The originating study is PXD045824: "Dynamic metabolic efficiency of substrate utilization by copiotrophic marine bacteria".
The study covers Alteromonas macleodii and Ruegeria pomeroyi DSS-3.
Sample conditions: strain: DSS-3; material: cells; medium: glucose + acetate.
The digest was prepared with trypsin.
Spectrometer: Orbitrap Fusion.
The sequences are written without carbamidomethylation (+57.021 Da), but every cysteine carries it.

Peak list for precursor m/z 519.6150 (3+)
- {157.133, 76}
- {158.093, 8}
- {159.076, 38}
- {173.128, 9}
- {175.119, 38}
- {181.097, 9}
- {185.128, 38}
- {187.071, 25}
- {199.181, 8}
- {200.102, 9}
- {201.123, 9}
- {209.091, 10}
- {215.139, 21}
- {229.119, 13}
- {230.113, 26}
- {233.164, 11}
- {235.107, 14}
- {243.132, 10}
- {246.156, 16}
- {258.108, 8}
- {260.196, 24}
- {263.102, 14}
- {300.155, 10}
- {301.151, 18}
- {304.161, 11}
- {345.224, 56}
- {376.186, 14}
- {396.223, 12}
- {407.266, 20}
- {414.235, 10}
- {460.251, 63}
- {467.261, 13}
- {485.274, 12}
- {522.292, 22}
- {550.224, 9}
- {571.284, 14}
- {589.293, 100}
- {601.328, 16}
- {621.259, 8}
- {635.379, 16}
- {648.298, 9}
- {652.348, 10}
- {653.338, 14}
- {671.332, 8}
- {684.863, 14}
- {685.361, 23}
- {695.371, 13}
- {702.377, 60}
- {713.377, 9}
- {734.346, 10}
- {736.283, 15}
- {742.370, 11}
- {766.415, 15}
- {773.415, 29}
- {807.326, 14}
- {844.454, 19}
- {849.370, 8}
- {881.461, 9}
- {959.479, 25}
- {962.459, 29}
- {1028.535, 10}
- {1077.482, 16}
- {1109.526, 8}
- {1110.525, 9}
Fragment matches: 157.133 = a2; 158.093 = y1-NH3; 159.076 = internal TG; 175.119 = y1; 185.128 = b2; 187.071 = internal DA; 200.102 = internal GAA; 201.123 = internal LD-CO; 215.139 = internal LT; 229.119 = internal LD; 230.113 = internal TGA; 243.132 = internal LE; 246.156 = y2; 258.108 = internal DAA; 300.155 = internal ALD; 301.151 = internal TGAA; 345.224 = y3; 396.223 = b5-H2O; 414.235 = b5; 460.251 = y4; 467.261 = b6-H2O; 485.274 = b6; 571.284 = y5-H2O; 589.293 = y5; 695.371 = b8-H2O; 702.377 = y6; 713.377 = b8; 766.415 = b9-H2O; 773.415 = y7; 844.454 = y8; 959.479 = y9
Best hit: ALTGAALDAALEDVAR
How sure: almost certain, 99%
Modifications: none; Elemental formula: C66H113N19O24; Monoisotopic mass: 1555.8206 Da; Intensity explained: 65%; Bonds covered: 12 of 15; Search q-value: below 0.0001; From protein: N-acetyltransferase domain-containing protein (SPOA0075, Q5LLF2); Location: 9-24; Species: Ruegeria pomeroyi